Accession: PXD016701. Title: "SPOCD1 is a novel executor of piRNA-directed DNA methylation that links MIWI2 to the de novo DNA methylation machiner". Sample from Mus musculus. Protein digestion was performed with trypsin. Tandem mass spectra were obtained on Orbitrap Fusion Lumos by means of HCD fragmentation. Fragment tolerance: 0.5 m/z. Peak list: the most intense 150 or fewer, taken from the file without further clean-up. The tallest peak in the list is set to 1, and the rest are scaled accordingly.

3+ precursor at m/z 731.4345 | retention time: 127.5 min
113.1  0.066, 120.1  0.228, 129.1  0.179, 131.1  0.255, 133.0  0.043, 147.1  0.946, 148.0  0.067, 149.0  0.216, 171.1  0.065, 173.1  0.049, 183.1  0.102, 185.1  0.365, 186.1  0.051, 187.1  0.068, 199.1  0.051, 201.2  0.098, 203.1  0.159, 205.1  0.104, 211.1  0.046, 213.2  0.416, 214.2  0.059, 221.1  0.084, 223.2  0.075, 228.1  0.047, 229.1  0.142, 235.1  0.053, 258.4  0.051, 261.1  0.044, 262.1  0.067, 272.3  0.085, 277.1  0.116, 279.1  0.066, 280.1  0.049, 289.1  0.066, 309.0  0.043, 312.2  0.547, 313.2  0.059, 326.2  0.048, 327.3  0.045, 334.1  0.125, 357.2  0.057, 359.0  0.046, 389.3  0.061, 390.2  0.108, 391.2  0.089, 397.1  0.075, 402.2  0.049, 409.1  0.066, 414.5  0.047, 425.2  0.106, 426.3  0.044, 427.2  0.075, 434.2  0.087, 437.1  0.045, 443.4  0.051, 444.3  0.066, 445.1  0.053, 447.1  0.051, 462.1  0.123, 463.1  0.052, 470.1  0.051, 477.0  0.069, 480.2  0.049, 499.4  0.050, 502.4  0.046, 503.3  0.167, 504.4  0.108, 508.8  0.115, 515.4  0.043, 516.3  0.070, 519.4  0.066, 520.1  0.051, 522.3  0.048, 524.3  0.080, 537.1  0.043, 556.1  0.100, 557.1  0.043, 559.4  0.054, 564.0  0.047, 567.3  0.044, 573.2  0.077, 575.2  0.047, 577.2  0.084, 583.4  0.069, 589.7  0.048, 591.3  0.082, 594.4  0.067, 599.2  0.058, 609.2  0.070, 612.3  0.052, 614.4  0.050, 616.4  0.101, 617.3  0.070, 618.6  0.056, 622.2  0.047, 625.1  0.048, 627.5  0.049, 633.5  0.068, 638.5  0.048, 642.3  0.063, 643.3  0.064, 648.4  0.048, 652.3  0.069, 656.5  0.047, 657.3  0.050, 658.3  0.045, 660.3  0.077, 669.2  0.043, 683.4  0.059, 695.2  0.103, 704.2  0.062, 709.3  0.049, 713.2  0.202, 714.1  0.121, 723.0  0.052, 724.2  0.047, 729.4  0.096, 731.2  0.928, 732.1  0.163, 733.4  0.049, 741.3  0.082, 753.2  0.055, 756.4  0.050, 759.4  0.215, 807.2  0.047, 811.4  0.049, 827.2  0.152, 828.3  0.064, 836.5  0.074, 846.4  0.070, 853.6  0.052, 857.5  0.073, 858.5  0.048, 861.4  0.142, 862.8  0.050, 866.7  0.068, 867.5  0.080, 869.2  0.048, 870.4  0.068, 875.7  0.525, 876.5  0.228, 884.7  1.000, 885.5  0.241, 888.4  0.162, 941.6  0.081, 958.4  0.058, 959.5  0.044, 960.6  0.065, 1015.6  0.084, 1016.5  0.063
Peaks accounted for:
ion	m/z
y1	147.1
y3	289.1
y4	390.2
y5	503.3
y6	616.4
y7	729.4
y8	857.5
y10	1015.6
y10^2	508.8
y17^2	884.7
b2	213.2
b3	312.2
b4	425.2
b5	522.3
y1-H2O	129.1
y17-H2O^2	875.7
a2	185.1
y8 13C	858.5
y10 13C	1016.5
Best hit: VIVLPPLTDQTGTQLILTAAK
Certainty: high
Formula: C100H174N24O30
Calculated mass: 2191.2828 Da
Error: -0.5 ppm
Share of listed intensity explained: 32%
Backbone bonds with an ion: 12 of 20
Taxon: Mus musculus
Order not fixed by the main ion series: V1-I2, P6-T11, G12-T13